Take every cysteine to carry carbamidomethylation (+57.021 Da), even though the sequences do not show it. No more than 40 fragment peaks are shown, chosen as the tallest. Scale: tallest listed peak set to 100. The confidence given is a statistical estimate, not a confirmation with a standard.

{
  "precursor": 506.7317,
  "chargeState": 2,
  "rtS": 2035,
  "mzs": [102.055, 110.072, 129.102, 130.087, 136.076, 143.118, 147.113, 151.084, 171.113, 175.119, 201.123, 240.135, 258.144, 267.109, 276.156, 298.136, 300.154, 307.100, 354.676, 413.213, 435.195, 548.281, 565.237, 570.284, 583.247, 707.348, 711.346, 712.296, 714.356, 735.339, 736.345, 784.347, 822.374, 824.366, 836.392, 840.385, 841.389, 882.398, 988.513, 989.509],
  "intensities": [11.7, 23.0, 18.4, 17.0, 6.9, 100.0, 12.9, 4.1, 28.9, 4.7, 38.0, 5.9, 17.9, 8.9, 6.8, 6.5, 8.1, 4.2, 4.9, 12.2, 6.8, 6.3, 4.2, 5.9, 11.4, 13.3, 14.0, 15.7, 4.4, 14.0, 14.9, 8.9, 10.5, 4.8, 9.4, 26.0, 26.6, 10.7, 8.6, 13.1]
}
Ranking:
- DITDNYGSK, 0.90
PTMs: none; Molecular formula: C42H65N11O18; Monoisotopic mass: 1011.4509 Da; Intensity explained: 18%; Bond coverage: 2 of 8; Observed mass: 1011.449 Da
Fragment assignments:
201.123 a2
129.102 y1-H2O
130.087 y1-NH3
147.113 y1
784.347 y7
136.076 imm Y

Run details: The digest was prepared with trypsin. MS/MS on Q Exactive HF, fragmentation by HCD.